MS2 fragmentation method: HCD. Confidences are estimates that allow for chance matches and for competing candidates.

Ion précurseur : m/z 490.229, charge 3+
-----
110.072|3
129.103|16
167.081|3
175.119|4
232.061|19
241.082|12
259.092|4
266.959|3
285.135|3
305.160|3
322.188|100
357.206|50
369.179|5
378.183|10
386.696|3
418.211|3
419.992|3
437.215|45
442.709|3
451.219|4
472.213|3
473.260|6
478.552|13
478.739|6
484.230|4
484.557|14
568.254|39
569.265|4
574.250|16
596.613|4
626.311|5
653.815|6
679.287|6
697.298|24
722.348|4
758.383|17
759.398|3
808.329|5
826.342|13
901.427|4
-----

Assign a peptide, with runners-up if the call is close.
{"KKQEEEEMDFR": "99%"}

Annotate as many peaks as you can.
  175.119 y1+
  322.188 y2+
  437.215 y3+
  568.254 y4+
  697.298 y5+
  826.342 y6+
  129.103 b2++
  386.696 b6++
  901.427 b7+
  451.219 b7++
  574.250 b9++
  305.160 y2-NH3+
  679.287 y5-H2O+
  808.329 y6-H2O+
  626.311 b5-NH3+
  378.183 b6-NH3++
  484.230 precursor-H2O+++
  484.557 precursor-NH3+++
  241.082 int. EE-H2O
  259.092 int. EE